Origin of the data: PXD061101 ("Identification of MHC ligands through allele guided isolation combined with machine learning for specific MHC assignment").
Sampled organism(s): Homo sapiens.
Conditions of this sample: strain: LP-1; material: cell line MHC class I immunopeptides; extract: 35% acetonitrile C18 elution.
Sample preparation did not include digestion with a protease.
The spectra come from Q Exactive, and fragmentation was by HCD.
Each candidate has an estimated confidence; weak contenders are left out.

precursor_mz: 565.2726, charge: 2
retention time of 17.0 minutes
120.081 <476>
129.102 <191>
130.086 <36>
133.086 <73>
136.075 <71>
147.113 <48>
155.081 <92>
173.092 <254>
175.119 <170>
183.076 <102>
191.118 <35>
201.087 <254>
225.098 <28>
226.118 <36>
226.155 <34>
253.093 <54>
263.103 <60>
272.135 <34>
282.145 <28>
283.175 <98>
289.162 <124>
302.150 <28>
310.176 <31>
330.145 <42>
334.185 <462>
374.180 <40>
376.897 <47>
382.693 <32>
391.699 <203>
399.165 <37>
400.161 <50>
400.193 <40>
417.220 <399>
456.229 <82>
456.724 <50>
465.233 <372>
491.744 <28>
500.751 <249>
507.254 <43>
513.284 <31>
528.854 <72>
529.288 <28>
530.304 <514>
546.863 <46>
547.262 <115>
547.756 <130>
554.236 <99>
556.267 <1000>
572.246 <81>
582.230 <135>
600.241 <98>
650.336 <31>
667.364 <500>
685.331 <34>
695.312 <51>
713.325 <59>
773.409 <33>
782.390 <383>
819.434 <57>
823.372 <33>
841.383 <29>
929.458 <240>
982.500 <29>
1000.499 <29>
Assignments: 175.119: y1 +R, 289.162: y2 +N, 417.220: y3 +Q, 530.304: y4 +L, 667.364: y5 +H, 334.185: y5^2+, 782.390: y6 +D, 391.699: y6^2+, 929.458: y7 +F, 465.233: y7^2+, 1000.499: y8 +A, 500.751: y8^2+, 201.087: b2 +EA, 600.241: b5 +FDH, 713.325: b6 +L, 841.383: b7 +Q, 272.135: y2-NH3, 400.193: y3-NH3, 650.336: y5-NH3, 382.693: y6-H2O^2+, 456.229: y7-H2O^2+, 456.724: y7-NH3^2+, 491.744: y8-H2O^2+, 183.076: b2-H2O, 330.145: b3-H2O, 582.230: b5-H2O, 695.312: b6-H2O, 823.372: b7-H2O, 173.092: a2, 572.246: a5, 685.331: a6, 556.267: p-H2O^2+, 225.098: internal DH-CO, 253.093: internal DH, 263.103: internal FD, 400.161: internal FDH, 120.081: F immonium
Sequence: EAFDHLQNR
P(correct): 0.99
Calculated mass: 1128.5312 Da | Precursor mass error: -0.5 ppm | Matched intensity: 81% | Bonds covered: 8 of 8 | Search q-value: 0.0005 | Protein's organism: Homo sapiens | Measured neutral mass: 1128.531 Da